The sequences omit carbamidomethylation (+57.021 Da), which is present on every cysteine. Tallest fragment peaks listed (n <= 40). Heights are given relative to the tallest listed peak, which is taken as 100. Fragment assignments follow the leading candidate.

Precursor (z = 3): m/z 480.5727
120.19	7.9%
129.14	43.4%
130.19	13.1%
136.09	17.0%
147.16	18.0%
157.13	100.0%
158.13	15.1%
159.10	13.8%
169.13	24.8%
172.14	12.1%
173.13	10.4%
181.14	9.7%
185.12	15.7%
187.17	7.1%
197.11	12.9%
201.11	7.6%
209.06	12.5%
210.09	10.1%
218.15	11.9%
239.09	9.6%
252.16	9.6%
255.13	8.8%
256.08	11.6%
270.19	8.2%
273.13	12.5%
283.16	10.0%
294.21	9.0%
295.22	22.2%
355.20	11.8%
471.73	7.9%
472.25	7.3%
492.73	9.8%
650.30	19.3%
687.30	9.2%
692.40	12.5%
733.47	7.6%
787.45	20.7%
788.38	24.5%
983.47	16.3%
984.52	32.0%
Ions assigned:
147.16	y1+
218.15	y2+
355.20	y3+
787.45	y7+
983.47	y9+
492.73	y9++
185.12	b2+
129.14	y1-H2O+
201.11	y2-NH3+
157.13	a2+
Peptide matches:
#1 AINGTPVTSDEHAK: 0.90
Molecular formula: C60H98N18O23 | Theoretical neutral mass: 1438.7052 Da | Precursor mass error: -6.2 ppm | Matched intensity: 40% | Bonds covered: 6 of 13 | Protein match: PDZ domain-containing protein (AB1Y20_016104, A0AB34K2N4) | Residues: 157-170 | Precursor neutral mass: 1438.696 Da | Order taken from the database: A1-I2, N3-T5, P6-V7, T8-E11

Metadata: Sample source (organism): Prymnesium parvum. Sample conditions: strain: 12B1; material: lyophilized cell pellet; extract: tryptic peptides (urea/SDS lysate). Enzyme used for proteolysis: trypsin. Precursors were fragmented using HCD; instrument: Orbitrap Fusion. Fragments were measured at unit resolution, so match them within 0.5 m/z.